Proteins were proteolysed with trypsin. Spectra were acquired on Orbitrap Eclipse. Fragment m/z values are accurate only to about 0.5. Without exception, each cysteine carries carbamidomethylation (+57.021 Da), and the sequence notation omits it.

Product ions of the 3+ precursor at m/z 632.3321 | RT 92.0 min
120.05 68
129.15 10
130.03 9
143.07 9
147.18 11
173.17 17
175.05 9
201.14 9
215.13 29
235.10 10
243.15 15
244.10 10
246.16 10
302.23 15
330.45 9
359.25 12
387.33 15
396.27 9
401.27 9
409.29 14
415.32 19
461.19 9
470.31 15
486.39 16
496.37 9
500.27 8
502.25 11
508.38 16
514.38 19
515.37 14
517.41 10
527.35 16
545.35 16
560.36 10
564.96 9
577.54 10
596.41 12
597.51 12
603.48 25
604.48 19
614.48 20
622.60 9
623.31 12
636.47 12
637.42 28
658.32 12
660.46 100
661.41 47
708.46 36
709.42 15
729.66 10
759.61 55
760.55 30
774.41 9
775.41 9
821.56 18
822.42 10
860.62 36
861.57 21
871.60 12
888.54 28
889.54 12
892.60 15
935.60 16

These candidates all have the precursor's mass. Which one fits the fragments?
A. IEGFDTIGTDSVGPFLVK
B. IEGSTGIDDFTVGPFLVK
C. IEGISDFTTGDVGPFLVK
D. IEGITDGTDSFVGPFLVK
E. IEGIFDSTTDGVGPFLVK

Answer: B (IEGSTGIDDFTVGPFLVK).

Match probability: 0.99
Identified fragments: 120.05 (imm. F), 129.15 (y1-H2O), 147.18 (y1), 243.15 (b2), 246.16 (y2), 359.25 (y3 or a4), 387.33 (b4), 470.31 (b5-H2O), 527.35 (b6-H2O), 545.35 (b6), 603.48 (y5), 660.46 (y6), 661.41 (y6 iso1), 759.61 (y7), 760.55 (y7 iso1), 860.62 (y8), 861.57 (y8 iso1), 888.54 (b9), 889.54 (b9 iso1)